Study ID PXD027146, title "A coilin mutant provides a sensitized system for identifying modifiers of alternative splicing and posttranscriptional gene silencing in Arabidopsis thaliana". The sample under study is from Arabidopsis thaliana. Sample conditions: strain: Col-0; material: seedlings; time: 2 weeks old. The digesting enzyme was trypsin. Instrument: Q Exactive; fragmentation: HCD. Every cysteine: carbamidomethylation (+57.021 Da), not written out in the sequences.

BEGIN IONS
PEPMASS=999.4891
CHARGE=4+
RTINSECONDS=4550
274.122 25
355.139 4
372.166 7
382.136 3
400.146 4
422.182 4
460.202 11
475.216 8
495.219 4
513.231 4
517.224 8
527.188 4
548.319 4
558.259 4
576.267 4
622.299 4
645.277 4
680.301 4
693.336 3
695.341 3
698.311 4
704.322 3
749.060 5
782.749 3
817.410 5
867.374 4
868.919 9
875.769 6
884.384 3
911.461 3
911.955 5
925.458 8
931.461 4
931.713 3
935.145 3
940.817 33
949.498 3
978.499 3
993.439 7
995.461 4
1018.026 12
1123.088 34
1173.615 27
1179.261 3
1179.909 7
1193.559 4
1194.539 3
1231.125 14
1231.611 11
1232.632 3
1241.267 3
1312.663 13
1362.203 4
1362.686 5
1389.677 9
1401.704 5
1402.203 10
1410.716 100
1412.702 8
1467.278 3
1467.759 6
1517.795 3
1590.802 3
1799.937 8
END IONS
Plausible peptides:
- CIWGQGDGSTIPVYDTPIGKLGAAICWENRMPLYR	50%
- CIWGQGDGSTIPVYDTPIGKIGAAICWENRMPLYR	50%
The I/L forms fit the peaks equally well.
Peak annotations (best match):
* 548.319 = y4
* 949.498 = y7
* 868.919 = y14 2+
* 925.458 = y15 2+
* 1018.026 = y17 2+
* 1123.088 = y19 2+
* 749.060 = y19 3+
* 1173.615 = y20 2+
* 782.749 = y20 3+
* 1231.125 = y21 2+
* 1312.663 = y22 2+
* 1362.203 = y23 2+
* 1410.716 = y24 2+
* 940.817 = y24 3+
* 1467.278 = y25 2+
* 978.499 = y25 3+
* 1517.795 = y26 2+
* 1179.261 = y32 3+
* 1241.267 = y33 3+
* 274.122 = b2
* 460.202 = b3
* 517.224 = b4
* 645.277 = b5
* 704.322 = y10-NH3 2+
* 1401.704 = y24-H2O 2+
* 1402.203 = y24-NH3 2+
* 372.166 = int(WGQ)
* 475.216 = int(PVYD)
* 576.267 = int(PVYDT)